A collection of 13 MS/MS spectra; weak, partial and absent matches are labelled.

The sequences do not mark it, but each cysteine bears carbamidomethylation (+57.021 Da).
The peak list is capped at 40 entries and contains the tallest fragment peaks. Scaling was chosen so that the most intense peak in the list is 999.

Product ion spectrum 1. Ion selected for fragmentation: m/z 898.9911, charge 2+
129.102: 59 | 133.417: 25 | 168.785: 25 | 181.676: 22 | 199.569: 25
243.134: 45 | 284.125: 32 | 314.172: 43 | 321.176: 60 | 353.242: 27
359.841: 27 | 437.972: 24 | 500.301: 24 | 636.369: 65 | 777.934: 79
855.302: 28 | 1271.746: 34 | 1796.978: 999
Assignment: IEAPDPDRVKEIISSK [0.90]
Elemental formula: C78H133N21O27
Protein's organism: Nitrososphaera viennensis
Interpreted peaks: y(3) at 321.176, y(11) at 1271.746, y(11) 2+ at 636.369, y(14) 2+ at 777.934, b(2) at 243.134, b(3) at 314.172, y(1)-H2O at 129.102, precursor at 1796.978

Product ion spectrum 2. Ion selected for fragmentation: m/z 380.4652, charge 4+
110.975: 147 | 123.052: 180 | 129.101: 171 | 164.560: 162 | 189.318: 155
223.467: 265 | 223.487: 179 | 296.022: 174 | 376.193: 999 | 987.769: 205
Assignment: KSGRPYVEIIGSGR [0.60]; or other [0.40]
Interpreted peaks: y(4) at 376.193

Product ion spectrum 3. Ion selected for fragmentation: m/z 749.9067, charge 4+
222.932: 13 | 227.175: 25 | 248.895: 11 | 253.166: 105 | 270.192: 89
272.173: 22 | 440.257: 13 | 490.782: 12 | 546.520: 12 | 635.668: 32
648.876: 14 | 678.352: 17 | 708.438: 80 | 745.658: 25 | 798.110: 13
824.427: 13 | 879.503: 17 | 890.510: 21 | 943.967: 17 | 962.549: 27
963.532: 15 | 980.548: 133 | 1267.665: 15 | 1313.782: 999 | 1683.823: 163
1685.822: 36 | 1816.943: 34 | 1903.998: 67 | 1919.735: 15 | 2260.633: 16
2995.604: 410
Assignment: IRPLIDNGTISSWDDPRLPTLSAFRR [0.90]
Elemental formula: C133H214N40O39
Protein's organism: Nitrososphaera viennensis
Interpreted peaks: y(11) at 1313.782, y(15) at 1816.943, y(16) at 1903.998, b(2) at 270.192, b(6) at 708.438, b(8) at 879.503, b(8) 2+ at 440.257, b(9) at 980.548, b(9) 2+ at 490.782, b(15) at 1683.823, y(11)-NH3 2+ at 648.876, y(16)-NH3 2+ at 943.967, b(2)-NH3 at 253.166, b(9)-H2O at 962.549, b(9)-NH3 at 963.532, precursor-NH3 4+ at 745.658, int LI at 227.175

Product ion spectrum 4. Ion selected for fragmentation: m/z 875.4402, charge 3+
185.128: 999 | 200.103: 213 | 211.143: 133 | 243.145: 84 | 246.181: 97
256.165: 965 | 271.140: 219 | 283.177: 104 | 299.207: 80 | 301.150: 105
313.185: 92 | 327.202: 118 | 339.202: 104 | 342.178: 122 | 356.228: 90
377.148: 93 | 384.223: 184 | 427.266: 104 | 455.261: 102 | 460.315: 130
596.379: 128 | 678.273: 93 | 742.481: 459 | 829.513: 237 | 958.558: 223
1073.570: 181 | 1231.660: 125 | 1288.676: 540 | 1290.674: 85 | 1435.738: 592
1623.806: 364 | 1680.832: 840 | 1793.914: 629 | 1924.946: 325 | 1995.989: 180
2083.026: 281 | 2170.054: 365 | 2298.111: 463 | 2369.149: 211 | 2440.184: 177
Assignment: ALAAGASSAMIGGMFGGTDESPGKTLVK [0.99]
Elemental formula: C112H186N30O38S2
Protein's organism: Nitrososphaera viennensis
Interpreted peaks: y(2) at 246.181, y(4) at 460.315, y(7) at 742.481, y(8) at 829.513, y(9) at 958.558, y(12) at 1231.660, y(13) at 1288.676, y(14) at 1435.738, y(16) at 1623.806, y(17) at 1680.832, y(18) at 1793.914, y(19) at 1924.946, y(20) at 1995.989, y(21) at 2083.026, y(22) at 2170.054, y(24) at 2298.111, y(25) at 2369.149, y(26) at 2440.184, b(2) at 185.128, b(3) at 256.165, b(4) at 327.202, b(5) at 384.223, b(6) at 455.261, a(4) at 299.207, a(5) at 356.228, a(6) at 427.266, int AAG at 200.103, int AAGA at 271.140, int PGK at 283.177, int LAAG at 313.185, int SSAM at 377.148, int PGKTLV at 596.379

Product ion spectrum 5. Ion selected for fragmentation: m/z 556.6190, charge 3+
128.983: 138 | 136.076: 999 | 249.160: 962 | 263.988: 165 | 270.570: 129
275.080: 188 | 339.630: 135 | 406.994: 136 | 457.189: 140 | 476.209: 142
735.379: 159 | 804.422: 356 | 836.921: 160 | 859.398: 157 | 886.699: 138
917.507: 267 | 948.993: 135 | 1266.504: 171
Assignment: LYNCTVIATAGNKDK [0.60]; or other [0.40]
Interpreted peaks: y(8) at 804.422, y(9) at 917.507, a(2) at 249.160, int NC at 275.080, Y immonium at 136.076

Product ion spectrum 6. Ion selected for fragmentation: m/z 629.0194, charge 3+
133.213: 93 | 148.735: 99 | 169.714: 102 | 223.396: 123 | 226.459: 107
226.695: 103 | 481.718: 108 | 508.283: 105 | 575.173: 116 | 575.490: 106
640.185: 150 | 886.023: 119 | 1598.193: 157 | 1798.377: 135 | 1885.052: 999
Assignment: RLSVIATETRPVMQGAR [0.60]; or other [0.40]
Interpreted peaks: y(9) 2+ at 508.283, precursor at 1885.052

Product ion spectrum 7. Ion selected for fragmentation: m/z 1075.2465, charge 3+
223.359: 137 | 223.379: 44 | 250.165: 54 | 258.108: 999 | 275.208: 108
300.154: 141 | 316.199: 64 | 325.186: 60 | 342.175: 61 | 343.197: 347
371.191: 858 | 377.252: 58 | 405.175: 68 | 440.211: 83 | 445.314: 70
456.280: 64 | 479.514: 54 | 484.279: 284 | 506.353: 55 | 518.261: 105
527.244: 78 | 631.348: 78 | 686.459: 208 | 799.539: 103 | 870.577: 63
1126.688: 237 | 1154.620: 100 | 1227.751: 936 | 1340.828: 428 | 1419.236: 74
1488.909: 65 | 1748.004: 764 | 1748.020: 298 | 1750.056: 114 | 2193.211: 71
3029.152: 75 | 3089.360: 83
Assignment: ADAILFSSLLNSEDPYFITGAQALGALAVKK [0.90]
Elemental formula: C148H235N35O45
Protein's organism: Nitrososphaera viennensis
Interpreted peaks: y(2) at 275.208, y(4) at 445.314, y(7) at 686.459, y(8) at 799.539, y(9) at 870.577, y(12) at 1126.688, y(13) at 1227.751, y(14) at 1340.828, y(17) at 1748.004, b(3) at 258.108, b(4) at 371.191, b(5) at 484.279, b(6) at 631.348, a(4) at 343.197, a(5) at 456.280, int DAI at 300.154

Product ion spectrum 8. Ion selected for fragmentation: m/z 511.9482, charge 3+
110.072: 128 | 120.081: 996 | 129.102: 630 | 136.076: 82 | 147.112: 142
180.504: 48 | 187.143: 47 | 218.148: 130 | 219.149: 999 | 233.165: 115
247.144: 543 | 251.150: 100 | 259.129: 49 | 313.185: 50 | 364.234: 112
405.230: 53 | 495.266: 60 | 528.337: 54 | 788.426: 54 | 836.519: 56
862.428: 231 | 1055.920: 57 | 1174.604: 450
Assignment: VFLPSKSEIEWAK [0.90]
Elemental formula: C73H112N16O20
Protein's organism: Nitrososphaera viennensis
Interpreted peaks: y(1) at 147.112, y(2) at 218.148, y(7) at 862.428, y(10) at 1174.604, b(2) at 247.144, y(1)-H2O at 129.102, a(2) at 219.149, int PSK at 313.185, F immonium at 120.081

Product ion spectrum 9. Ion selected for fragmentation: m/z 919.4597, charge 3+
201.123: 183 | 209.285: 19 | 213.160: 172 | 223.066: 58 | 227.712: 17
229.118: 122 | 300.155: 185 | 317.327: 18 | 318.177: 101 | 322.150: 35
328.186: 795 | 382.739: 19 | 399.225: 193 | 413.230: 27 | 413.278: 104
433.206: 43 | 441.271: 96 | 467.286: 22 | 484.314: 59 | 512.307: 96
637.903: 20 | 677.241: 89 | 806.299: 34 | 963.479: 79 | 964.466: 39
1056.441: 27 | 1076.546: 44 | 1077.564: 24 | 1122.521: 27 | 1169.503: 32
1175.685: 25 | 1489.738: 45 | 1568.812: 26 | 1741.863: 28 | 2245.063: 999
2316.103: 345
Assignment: LVDIAPEGDYDIEHIIATTEKDGNK [0.90]
Elemental formula: C120H190N30O44
Protein's organism: Nitrososphaera viennensis
Interpreted peaks: y(3) at 318.177, y(4) at 433.206, y(9) at 963.479, y(10) at 1076.546, y(14) at 1568.812, y(20) at 2245.063, y(21) at 2316.103, b(2) at 213.160, b(3) at 328.186, b(4) at 441.271, b(5) at 512.307, a(4) at 413.278, a(5) at 484.314, int DI-CO at 201.123, int DI at 229.118, int DIA at 300.155, int VDIA at 399.225, int PEGDYD at 677.241

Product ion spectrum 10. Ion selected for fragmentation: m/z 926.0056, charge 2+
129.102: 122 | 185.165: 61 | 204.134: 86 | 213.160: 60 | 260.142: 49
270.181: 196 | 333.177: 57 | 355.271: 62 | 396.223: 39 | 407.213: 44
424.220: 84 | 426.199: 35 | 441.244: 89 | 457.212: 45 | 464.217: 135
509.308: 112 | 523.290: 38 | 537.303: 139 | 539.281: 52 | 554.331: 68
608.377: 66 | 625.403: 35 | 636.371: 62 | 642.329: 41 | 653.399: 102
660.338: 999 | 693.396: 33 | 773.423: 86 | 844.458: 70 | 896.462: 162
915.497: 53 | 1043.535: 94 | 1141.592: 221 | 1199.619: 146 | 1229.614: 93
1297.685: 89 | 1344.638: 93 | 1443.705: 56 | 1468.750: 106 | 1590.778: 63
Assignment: VLGLGNVGPEAAIPVMEGK [0.99]
Elemental formula: C82H139N21O25S
Protein's organism: Nitrososphaera viennensis
Interpreted peaks: y(2) at 204.134, y(3) at 333.177, y(4) at 464.217, y(6) at 660.338, y(7) at 773.423, y(8) at 844.458, y(9) at 915.497, y(11) at 1141.592, y(13) at 1297.685, y(15) at 1468.750, b(2) at 213.160, b(3) at 270.181, b(6) at 554.331, b(7) at 653.399, y(1)-H2O at 129.102, y(6)-H2O at 642.329, b(6)-NH3 at 537.303, b(7)-NH3 at 636.371, b(8)-NH3 at 693.396, a(2) at 185.165, a(7) at 625.403, int PVME at 457.212

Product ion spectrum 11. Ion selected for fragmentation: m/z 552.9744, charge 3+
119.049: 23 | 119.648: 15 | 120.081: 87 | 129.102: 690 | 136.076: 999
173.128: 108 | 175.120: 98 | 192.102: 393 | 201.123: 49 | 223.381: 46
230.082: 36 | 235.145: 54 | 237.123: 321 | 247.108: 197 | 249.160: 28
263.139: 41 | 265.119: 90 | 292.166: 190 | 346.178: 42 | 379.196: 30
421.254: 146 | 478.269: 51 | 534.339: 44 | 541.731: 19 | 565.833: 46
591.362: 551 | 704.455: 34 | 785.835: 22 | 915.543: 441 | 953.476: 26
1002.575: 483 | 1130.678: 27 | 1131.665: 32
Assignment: YTVYKSPNIGIFVR [0.99]
Elemental formula: C79H121N19O20
Protein's organism: Nitrososphaera viennensis
Interpreted peaks: y(1) at 175.120, y(3) at 421.254, y(4) at 534.339, y(5) at 591.362, y(6) at 704.455, y(8) at 915.543, y(9) at 1002.575, y(10) at 1130.678, y(10) 2+ at 565.833, b(2) at 265.119, b(8) at 953.476, b(2)-H2O at 247.108, b(3)-H2O at 346.178, a(2) at 237.123, int TV-CO at 173.128, int TV at 201.123, int VY-CO at 235.145, int VY at 263.139, int YK at 292.166, int YKS at 379.196, int VYKS at 478.269, F immonium at 120.081, Y immonium at 136.076

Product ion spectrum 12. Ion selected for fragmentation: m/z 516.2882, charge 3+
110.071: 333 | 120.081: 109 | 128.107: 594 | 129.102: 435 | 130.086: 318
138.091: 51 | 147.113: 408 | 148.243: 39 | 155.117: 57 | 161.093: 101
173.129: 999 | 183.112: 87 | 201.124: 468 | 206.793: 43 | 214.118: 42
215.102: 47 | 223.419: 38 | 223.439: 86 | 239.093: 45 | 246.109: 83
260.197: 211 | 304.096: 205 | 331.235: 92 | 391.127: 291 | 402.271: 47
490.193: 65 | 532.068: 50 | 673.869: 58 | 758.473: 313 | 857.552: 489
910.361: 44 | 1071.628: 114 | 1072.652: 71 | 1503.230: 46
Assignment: VTSGMDVVDKIAALK [0.99]
Elemental formula: C67H119N17O22S
Protein's organism: Nitrososphaera viennensis
Interpreted peaks: y(1) at 147.113, y(2) at 260.197, y(3) at 331.235, y(4) at 402.271, y(7) at 758.473, y(8) at 857.552, y(10) at 1071.628, y(13) 2+ at 673.869, b(2) at 201.124, y(1)-H2O at 129.102, y(1)-NH3 at 130.086, b(2)-H2O at 183.112, a(2) at 173.129, int DV at 215.102, int TSG at 246.109, int GMD at 304.096, int SGMD at 391.127

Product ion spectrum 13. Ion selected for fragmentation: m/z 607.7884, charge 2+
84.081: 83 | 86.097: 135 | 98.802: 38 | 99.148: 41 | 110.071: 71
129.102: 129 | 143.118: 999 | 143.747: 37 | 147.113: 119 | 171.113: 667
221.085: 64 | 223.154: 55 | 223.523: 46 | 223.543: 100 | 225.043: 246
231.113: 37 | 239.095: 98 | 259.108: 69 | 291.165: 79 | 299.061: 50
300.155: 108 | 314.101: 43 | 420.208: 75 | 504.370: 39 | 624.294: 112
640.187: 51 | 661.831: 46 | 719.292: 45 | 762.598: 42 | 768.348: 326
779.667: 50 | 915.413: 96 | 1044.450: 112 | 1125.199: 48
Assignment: AVEFGSGFEGSK [0.99]
Elemental formula: C54H79N13O19
Protein's organism: Nitrososphaera viennensis
Interpreted peaks: y(1) at 147.113, y(3) at 291.165, y(4) at 420.208, y(6) at 624.294, y(8) at 768.348, y(9) at 915.413, y(10) at 1044.450, b(2) at 171.113, b(3) at 300.155, y(1)-H2O at 129.102, a(2) at 143.118, K-NH3 immonium at 84.081

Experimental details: Source organism: Nitrososphaera viennensis EN76. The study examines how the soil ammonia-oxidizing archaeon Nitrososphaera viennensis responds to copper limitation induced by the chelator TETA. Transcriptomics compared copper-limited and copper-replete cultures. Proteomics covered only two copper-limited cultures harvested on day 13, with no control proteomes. The protein sample was treated with trypsin for digestion. The mass spectrometer used for acquisition was Q Exactive Plus. These are deconvoluted peaks, so an ion of higher charge, the precursor included, can appear at its 1+ m/z.